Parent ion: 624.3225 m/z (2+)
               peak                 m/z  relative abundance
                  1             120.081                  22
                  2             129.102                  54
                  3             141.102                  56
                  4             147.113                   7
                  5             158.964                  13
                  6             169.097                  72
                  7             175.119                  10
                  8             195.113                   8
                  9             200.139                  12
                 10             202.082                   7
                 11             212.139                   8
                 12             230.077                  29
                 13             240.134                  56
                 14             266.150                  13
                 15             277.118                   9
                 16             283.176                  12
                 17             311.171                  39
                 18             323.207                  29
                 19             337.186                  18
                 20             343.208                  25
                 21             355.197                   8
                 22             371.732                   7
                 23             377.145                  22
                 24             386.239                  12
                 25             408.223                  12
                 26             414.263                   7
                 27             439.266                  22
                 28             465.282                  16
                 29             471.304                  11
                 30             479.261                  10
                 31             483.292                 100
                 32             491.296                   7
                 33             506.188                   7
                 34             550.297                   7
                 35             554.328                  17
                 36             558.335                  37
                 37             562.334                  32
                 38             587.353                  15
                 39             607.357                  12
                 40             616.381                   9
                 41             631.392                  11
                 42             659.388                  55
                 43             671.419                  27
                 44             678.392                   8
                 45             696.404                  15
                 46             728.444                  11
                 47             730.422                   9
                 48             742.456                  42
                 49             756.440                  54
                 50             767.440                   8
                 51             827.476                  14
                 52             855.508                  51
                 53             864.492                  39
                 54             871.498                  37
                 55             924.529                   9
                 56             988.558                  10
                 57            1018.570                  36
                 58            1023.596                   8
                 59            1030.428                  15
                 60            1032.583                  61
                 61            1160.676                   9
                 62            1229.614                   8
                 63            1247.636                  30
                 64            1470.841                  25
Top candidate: NDFEALSKPAR
Certainty: 0.99
Next best: n/a
Monoisotopic mass: 1246.6306 Da
Precursor mass error: -0.1 ppm
Intensity explained: 24%
Cleavages seen: 8 of 10
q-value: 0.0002
Protein match: Uncharacterized protein (NVIE_005910, A0A060HGU1)
Organism: Nitrososphaera viennensis
Observed mass: 1246.630 Da
Peak labels:
- 175.119: y1
- 343.208: y3
- 471.304: y4
- 558.335: y5
- 671.419: y6
- 742.456: y7
- 371.732: y7++
- 871.498: y8
- 1018.570: y9
- 230.077: b2
- 377.145: b3
- 506.188: b4
- 202.082: a2
- 1247.636: precursor
- 120.081: imm(F)

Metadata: The sample material stems from Nitrososphaera viennensis EN76. Conditions of this sample: strain: EN76; material: membrane fraction; medium: freshwater medium with ammonium chloride and pyruvate; setting: continuous bioreactor culture; extract: n-dodecyl-beta-D-maltoside solubilised membrane proteins, gel bands. The proteins were cleaved with trypsin. These spectra were measured on Q Exactive HF. Peaks come from MaxQuant's processed lists, in which most multiply charged fragments are given as 1+.